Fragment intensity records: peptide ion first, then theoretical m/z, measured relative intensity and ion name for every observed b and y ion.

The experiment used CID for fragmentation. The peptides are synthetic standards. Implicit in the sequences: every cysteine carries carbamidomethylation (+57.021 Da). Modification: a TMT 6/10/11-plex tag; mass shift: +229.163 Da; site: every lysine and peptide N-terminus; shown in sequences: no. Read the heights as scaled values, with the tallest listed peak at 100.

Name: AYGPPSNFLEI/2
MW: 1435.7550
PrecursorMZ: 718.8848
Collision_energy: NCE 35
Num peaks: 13
261.145 19 y2
301.207 29 b1
374.229 19 y3
464.271 38 b2
521.297 52 y4
618.345 19 b4
635.340 19 y5
802.430 10 b6
916.473 52 b7
973.499 14 y9
1063.541 67 b8
1136.562 10 y10
1176.625 100 b9

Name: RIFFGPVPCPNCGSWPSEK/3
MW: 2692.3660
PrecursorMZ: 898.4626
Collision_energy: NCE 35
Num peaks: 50
345.205 5 y4^2
376.276 14 y1
386.271 2 b1
425.760 2 b5^2
438.245 2 y5^2
474.287 7 b6^2
499.355 2 b2
505.318 5 y2
510.272 5 y7^2
523.821 16 b7^2
572.347 5 b8^2
590.287 1 y8^2
592.350 6 y3
646.424 4 b3
647.308 2 y9^2
652.363 13 b9^2
689.403 100 y4
695.835 32 y10^2
700.889 2 b10^2
757.911 9 b11^2
775.850 4 y11^2
793.492 12 b4
824.376 37 y12^2
837.926 6 b12^2
850.514 11 b5
866.437 40 b13^2
873.911 10 y13^2
875.482 22 y5
909.953 22 b14^2
922.437 2 y14^2
947.566 4 b6
950.948 6 y15^2
962.514 7 y6
1002.992 56 b15^2
1019.536 22 y7
1024.482 4 y16^2
1046.635 55 b7
1051.519 3 b16^2
1095.035 3 b17^2
1143.688 2 b8
1154.558 3 y18^2
1159.556 3 b18^2
1179.567 6 y8
1293.609 2 y9
1303.718 8 b9
1390.662 16 y10
1514.814 2 b11
1550.693 2 y11
1647.746 7 y12
1818.898 2 b14

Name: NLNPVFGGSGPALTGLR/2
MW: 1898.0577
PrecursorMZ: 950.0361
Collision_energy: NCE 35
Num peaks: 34
344.213 22 b1
345.224 4 y3
446.272 5 y4
457.297 24 b2
559.356 3 y5
571.340 66 b3
616.343 1 y13^2
630.393 2 y6
664.870 3 y14^2
668.393 11 b4
721.891 2 y15^2
727.446 8 y7
767.461 25 b5
778.433 3 y16^2
784.468 15 y8
871.500 10 y9
914.530 25 b6
928.521 23 y10
971.551 8 b7
985.543 37 y11
1028.573 6 b8
1115.605 9 b9
1132.611 36 y12
1172.626 6 b10
1231.679 6 y13
1269.679 2 b11
1328.732 100 y14
1340.716 5 b12
1442.775 34 y15
1453.800 9 b13
1554.848 5 b14
1555.859 20 y16
1611.869 2 b15
1724.953 7 b16

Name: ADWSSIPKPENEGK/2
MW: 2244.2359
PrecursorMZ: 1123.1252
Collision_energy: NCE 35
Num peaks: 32
376.276 1 y1
416.234 23 b2
433.297 9 y2
562.340 3 y3
602.314 6 b3
672.390 3 b8^2
676.383 7 y4
678.898 17 y8^2
689.346 7 b4
735.440 3 y9^2
776.378 30 b5
778.956 4 y10^2
785.438 1 b10^2
822.472 1 y11^2
842.459 1 b11^2
889.462 34 b6
902.478 49 y6
906.980 6 b12^2
915.512 20 y12^2
973.025 4 y13^2
986.514 2 b7
1259.736 4 y7
1343.772 23 b8
1356.789 100 y8
1469.873 5 y9
1556.905 4 y10
1569.868 6 b10
1643.937 6 y11
1683.911 1 b11
1812.953 5 b12
1830.016 10 y12
1945.043 2 y13

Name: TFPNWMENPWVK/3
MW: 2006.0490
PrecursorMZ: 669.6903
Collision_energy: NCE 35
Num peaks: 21
188.642 2 y1^2
331.218 3 b1
376.276 92 y1
379.742 49 y4^2
436.763 17 y5^2
475.344 62 y2
478.286 12 b2
501.285 5 y6^2
566.805 3 y7^2
575.339 2 b3
661.423 28 y3
689.382 17 b4
758.476 100 y4
765.392 3 y10^2
838.926 2 y11^2
872.519 11 y5
875.461 36 b5
1001.562 4 y6
1006.502 18 b6
1135.544 20 b7
1249.587 29 b8